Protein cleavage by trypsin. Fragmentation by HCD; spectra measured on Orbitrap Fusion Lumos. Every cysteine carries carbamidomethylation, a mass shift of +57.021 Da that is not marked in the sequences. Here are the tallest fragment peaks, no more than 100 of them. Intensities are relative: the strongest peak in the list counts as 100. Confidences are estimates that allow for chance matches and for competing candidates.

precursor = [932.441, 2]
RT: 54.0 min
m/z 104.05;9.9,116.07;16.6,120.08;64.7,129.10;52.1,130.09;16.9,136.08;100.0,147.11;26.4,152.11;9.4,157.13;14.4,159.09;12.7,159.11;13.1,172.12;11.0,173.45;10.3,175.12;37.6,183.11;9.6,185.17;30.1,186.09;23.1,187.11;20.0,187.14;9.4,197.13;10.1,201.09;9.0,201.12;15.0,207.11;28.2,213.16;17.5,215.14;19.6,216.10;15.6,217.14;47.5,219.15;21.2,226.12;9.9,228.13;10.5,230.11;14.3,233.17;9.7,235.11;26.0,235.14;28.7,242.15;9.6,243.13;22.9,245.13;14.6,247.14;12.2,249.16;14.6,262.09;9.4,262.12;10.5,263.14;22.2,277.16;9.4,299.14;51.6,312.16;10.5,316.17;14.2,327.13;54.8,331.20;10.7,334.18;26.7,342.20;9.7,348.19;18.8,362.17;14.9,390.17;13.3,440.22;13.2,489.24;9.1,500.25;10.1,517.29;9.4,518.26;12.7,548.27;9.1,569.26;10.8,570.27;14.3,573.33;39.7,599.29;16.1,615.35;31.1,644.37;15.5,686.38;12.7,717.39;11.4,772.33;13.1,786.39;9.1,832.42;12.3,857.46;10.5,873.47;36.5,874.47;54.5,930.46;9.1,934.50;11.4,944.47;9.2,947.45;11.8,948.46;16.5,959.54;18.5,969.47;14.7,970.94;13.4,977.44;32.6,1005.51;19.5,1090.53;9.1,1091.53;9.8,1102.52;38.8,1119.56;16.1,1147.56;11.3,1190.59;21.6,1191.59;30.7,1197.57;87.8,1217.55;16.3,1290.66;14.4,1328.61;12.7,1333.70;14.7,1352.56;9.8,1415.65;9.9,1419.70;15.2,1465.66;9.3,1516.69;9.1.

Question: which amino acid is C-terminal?
Arginine [R].

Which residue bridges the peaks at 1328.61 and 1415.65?
The observed gap, 87.04, agrees with the residue mass of serine (S), 87.03.

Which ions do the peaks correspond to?
175.12 (y1), 717.39 (y6), 832.42 (y7), 969.47 (y8), 1197.57 (y10), 599.29 (y10++), 1328.61 (y11), 1415.65 (y12), 1516.69 (y13), 235.11 (b2), 348.19 (b3), 500.25 (y4-NH3), 518.26 (b5-H2O), 207.11 (a2), 104.05 (Imm-M), 120.08 (Imm-F)

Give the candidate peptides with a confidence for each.
  SFITSMPMHDLSNVER, probability 99%

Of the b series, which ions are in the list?
b2 and b3.

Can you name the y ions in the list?
y1, y6, y7, y8, y10, y11, y12 and y13.